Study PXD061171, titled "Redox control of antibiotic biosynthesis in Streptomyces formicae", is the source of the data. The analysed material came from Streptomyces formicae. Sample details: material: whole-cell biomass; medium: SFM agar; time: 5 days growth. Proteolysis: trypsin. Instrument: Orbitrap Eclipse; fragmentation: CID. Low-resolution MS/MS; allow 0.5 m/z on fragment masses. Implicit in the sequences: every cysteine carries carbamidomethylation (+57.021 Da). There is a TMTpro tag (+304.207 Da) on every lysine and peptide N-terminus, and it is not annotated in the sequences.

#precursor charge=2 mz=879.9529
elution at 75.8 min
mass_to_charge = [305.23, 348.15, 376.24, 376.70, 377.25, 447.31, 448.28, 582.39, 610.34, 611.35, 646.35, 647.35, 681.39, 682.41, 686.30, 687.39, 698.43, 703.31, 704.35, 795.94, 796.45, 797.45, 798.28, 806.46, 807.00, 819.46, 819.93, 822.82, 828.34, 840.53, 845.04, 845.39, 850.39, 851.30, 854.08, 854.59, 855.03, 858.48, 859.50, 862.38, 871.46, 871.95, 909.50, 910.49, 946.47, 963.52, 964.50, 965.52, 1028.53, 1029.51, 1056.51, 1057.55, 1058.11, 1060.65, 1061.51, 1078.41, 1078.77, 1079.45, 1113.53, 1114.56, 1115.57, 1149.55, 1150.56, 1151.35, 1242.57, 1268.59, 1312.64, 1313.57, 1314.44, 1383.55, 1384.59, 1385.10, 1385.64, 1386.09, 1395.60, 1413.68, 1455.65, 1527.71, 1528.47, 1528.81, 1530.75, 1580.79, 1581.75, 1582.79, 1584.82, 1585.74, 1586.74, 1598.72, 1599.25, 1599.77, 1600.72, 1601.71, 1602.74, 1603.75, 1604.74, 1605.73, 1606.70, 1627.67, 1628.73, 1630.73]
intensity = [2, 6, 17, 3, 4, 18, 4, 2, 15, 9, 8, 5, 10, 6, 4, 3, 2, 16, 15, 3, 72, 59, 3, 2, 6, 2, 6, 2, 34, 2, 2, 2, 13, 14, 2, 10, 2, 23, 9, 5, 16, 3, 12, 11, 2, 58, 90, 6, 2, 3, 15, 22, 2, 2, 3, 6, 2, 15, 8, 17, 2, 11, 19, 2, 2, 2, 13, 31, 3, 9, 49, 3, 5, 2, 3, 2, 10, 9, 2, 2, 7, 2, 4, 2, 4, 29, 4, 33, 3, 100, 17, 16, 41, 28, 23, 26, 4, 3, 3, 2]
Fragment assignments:
  646.35 y6
  703.31 y7
  850.39 y8
  963.52 y9
  1078.41 y10
  1149.55 y11
  1312.64 y12
  1383.55 y13
  376.24 b1
  447.31 b2
  610.34 b3
  681.39 b4
  796.45 b5
  909.50 b6
  1056.51 b7
  1113.53 b8
  1584.82 b13
  686.30 y7-NH3
  946.47 y9-NH3
  1061.51 y10-NH3
  582.39 a3
  1028.53 a7
Peptide call: AAYADLFGPTTGDR - 0.99
Mods: only the fixed ones
Chemical formula: C72[13C]7H120N18[15N]2O25
Calculated mass: 1757.8909 Da
Share of listed intensity explained: 26%
Cleavages seen: 9 of 13
Taxon: Streptomyces formicae
Order not fixed by the main ion series: P9-D13